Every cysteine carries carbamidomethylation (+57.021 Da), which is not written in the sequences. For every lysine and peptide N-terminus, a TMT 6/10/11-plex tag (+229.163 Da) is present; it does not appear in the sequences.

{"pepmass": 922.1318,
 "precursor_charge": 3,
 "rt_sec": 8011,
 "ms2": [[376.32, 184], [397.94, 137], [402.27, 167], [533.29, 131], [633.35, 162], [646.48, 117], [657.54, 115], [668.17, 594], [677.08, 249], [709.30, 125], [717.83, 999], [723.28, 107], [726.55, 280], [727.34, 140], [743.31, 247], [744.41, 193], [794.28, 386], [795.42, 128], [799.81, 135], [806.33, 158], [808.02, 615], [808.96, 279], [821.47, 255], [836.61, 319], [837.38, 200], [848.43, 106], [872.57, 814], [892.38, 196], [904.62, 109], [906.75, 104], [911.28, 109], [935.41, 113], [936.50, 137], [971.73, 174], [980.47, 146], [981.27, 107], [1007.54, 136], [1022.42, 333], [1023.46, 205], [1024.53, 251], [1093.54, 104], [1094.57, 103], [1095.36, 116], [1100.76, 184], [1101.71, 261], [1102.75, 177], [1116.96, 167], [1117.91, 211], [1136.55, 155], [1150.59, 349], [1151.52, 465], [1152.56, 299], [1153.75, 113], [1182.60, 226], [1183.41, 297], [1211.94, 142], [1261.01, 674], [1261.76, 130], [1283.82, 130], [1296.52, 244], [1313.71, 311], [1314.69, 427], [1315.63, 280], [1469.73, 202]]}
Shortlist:
1. DHLQAPIFNSVYGASECIMGVAR, probability 99%
PTMs: only the fixed ones | Elemental formula: C118[13C]4H191N32[15N]O36S2 | Calculated monoisotopic mass: 2763.3675 Da | Intensity explained: 32% | Protein: Plant auxin-responsive GH3 (PAPYR_1798, A0ABQ8UVT7) | Protein's organism: Paratrimastix pyriformis | Measured neutral mass: 2763.374 Da
Identified fragments:
m/z 397.94: b5 2+
m/z 402.27: y4
m/z 533.29: y5
m/z 633.35: b9 2+
m/z 646.48: y6
m/z 657.54: y12 2+
m/z 677.08: b10 2+
m/z 723.28: b4
m/z 726.55: b11 2+
m/z 794.28: b5
m/z 795.42: b5 M+1
m/z 806.33: y7
m/z 836.61: b13 2+
m/z 935.41: y8
m/z 980.47: b16 2+
m/z 1022.42: y9
m/z 1023.46: y9 M+1
m/z 1093.54: y10
m/z 1116.96: b18 2+
m/z 1150.59: y11
m/z 1151.52: b8
m/z 1152.56: b8 M+1
m/z 1313.71: y12

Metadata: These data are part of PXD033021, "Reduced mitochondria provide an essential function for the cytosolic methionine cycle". The analysed material came from Paratrimastix pyriformis. The sample: material: cells; tmt channels: differential centrifugation subcellular fractions (LOPIT). Proteins were digested with trypsin. Instrument used: Orbitrap Fusion. Fragmentation used: CID. The fragment scans are low resolution (about ±0.5 m/z).